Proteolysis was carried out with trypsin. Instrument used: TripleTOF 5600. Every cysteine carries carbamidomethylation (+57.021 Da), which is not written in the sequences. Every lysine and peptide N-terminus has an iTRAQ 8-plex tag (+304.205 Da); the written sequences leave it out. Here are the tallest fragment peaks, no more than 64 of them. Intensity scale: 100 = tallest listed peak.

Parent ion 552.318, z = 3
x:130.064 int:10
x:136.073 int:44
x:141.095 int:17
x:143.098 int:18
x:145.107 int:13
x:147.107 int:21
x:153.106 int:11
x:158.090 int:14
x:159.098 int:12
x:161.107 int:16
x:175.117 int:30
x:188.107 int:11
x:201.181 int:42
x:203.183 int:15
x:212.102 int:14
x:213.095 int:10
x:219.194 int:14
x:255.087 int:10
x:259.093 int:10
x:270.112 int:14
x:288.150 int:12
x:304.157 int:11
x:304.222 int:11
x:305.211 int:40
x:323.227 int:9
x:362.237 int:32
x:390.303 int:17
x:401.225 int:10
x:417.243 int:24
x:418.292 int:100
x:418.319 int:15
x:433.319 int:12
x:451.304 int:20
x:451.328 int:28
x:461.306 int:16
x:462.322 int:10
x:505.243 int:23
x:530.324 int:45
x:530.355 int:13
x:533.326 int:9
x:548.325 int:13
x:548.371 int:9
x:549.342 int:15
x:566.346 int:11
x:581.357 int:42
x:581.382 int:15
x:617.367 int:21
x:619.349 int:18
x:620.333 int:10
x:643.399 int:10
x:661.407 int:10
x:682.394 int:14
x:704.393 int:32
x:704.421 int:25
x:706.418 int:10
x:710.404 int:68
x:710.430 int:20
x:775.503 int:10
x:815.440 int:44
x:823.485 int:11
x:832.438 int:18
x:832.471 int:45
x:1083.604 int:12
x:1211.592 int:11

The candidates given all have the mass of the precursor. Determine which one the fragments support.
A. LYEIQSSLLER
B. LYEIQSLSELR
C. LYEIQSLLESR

A, LYEIQSSLLER. A count of matched b and y ions gives 11 for A, 9 for B and 8 for C.

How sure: 99%
Fragment annotation:
b1 418.292
b3 710.404
y4 530.324
y7-NH3 815.440
Imm-Y 136.073
b2 581.357
whole tag 305.211
y6 704.393
y1 175.117
y3 417.243
y5 617.367
y7 832.438
a1 390.303
a3 682.394
y1-NH3 158.090
y2 304.157
b4 823.485